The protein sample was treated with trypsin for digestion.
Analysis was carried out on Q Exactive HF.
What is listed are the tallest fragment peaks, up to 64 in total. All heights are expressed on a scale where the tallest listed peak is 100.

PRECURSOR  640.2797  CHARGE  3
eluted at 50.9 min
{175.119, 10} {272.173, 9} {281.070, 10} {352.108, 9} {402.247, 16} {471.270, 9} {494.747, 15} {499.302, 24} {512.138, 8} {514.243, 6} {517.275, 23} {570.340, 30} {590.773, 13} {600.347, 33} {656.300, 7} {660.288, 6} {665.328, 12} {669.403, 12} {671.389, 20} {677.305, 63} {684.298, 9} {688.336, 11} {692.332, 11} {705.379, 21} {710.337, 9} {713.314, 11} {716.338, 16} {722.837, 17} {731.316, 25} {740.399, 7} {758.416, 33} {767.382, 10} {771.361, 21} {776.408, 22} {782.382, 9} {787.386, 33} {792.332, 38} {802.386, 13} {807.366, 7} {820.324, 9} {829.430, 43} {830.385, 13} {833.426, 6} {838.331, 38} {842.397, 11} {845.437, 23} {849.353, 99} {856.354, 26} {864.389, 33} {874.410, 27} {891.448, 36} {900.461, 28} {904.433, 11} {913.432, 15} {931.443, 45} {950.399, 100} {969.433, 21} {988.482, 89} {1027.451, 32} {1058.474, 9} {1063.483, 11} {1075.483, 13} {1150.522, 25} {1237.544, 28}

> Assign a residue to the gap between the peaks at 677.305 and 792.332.
gap=115.027; residue=aspartate (D); residue mass=115.027

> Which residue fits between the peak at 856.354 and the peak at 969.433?
The observed gap, 113.079, agrees with the residue mass of leucine or isoleucine (L/I), 113.084.

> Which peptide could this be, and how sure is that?
GDDAVSHSSITGDC[Carbamidomethyl]DLNR
Reliability: confident

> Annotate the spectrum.
175.119 = y1, 402.247 = y3, 517.275 = y4, 677.305 = y5, 792.332 = y6, 849.353 = y7, 950.399 = y8, 1063.483 = y9, 1150.522 = y10, 1237.544 = y11, 731.316 = y13(2+), 856.354 = b9, 969.433 = b10, 660.288 = y5-NH3, 807.366 = y15-H2O(2+), 838.331 = b9-H2O

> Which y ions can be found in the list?
y1, y3, y4, y5, y6, y7, y8, y9, y10, y11 and y13.

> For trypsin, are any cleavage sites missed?
The peptide contains none.

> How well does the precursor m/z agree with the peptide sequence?
By calculation the m/z is 640.2780, which means an error of +2.6 ppm.

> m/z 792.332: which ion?
The ion at m/z 792.332 is y6, corresponding to the last 6 residues (DCDLNR), charge 1+.